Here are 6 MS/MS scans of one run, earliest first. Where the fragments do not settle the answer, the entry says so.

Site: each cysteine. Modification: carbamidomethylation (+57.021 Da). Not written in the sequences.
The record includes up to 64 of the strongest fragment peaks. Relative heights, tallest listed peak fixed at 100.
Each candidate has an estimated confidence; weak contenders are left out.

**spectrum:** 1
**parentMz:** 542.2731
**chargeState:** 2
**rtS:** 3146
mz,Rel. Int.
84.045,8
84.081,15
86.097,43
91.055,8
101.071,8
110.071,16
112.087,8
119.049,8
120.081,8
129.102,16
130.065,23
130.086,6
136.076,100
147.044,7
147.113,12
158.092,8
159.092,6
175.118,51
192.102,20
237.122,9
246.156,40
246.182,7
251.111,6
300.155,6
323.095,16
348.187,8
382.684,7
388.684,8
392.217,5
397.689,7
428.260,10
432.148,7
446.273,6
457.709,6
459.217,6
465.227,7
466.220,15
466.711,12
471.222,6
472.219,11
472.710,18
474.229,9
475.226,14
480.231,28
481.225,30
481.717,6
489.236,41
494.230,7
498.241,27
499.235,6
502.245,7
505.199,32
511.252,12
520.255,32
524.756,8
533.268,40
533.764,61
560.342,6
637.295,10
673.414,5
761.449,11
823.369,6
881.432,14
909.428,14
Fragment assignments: no ion series assigned
ID: no reliable match

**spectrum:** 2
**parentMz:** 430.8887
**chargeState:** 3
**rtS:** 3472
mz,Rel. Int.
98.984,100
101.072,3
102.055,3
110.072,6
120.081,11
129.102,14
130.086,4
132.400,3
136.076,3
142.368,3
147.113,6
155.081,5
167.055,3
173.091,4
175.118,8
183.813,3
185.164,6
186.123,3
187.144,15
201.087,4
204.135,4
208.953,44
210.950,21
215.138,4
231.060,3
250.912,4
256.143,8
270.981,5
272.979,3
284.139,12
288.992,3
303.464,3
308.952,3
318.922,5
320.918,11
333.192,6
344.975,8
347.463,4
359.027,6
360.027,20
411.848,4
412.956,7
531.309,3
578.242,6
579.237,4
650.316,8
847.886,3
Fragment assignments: no ion series assigned
ID: unassigned

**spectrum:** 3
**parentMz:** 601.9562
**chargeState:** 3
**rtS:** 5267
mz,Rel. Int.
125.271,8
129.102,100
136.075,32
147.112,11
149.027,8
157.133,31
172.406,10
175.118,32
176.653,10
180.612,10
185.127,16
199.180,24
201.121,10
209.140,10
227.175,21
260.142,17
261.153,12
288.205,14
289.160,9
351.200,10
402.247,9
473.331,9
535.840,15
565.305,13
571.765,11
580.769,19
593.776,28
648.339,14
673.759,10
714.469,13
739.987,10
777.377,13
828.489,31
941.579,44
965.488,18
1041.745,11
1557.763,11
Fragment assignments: no ion series assigned
ID: not identified

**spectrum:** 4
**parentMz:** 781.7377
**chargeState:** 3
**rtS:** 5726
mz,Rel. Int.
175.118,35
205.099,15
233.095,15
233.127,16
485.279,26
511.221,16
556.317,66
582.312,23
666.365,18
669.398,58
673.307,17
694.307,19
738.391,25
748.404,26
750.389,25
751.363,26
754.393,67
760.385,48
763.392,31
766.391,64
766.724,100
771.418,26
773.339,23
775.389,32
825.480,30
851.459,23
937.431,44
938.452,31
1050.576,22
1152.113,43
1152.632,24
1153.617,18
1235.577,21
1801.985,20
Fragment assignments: no ion series assigned
ID: unassigned

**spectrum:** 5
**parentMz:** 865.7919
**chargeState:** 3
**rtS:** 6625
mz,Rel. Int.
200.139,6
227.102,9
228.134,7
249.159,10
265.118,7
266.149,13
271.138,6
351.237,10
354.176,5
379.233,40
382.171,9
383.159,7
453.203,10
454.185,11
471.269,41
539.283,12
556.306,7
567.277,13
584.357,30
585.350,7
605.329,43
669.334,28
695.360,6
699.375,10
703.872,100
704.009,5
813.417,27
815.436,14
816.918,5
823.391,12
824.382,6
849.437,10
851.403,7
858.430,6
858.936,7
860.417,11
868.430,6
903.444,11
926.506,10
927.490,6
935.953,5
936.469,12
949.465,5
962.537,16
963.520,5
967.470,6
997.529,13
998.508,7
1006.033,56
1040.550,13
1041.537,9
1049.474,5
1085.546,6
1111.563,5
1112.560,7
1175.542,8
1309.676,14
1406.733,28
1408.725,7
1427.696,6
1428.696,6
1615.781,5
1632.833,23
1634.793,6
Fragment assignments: no ion series assigned
ID: unassigned

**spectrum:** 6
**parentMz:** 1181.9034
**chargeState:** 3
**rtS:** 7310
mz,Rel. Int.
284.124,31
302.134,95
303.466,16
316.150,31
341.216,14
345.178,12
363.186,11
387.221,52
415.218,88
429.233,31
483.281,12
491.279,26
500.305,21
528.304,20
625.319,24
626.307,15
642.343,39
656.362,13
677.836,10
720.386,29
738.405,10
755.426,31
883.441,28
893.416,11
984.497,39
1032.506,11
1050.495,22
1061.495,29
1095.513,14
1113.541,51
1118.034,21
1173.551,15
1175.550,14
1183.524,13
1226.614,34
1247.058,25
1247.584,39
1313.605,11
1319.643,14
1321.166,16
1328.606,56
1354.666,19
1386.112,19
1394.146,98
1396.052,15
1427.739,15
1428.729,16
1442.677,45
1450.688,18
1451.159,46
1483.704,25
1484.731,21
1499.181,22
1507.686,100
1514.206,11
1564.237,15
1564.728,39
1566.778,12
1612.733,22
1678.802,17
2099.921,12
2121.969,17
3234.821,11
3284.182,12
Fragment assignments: no ion series assigned
ID: no reliable match

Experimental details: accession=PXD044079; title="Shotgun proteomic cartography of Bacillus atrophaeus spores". This one is from Bacillus atrophaeus ATCC 9372. The sample: strain: ATCC 9372; material: spores; extract: SDS-PAGE single band, trypsin digest. Peptides were generated by digestion with trypsin. Source instrument: Q Exactive HF.